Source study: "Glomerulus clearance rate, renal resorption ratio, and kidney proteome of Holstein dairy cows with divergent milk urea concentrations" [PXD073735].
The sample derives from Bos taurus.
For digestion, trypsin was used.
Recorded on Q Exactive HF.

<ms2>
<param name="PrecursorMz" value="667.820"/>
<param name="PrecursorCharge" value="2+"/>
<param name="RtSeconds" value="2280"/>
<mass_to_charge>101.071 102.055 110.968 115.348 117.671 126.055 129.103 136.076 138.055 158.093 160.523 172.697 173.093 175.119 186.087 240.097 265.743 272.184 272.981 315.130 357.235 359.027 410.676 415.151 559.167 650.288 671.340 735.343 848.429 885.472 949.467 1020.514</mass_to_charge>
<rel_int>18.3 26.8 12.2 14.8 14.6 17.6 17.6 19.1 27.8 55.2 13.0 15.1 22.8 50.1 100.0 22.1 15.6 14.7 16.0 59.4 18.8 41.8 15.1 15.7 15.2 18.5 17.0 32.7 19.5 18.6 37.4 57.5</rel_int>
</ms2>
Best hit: NAEATLNM[+15.9949]EGLR
Reliability: leaning, 65%
Could also be: NAEATLNMEVSR, doubtful, 35%
What each peak is, assuming the first: y1 at 175.119, y6 at 735.343, y7 at 848.429, y9 at 1020.514, b2 at 186.087, b3 at 315.130, a2 at 158.093, int AT at 173.093, immonium E at 102.055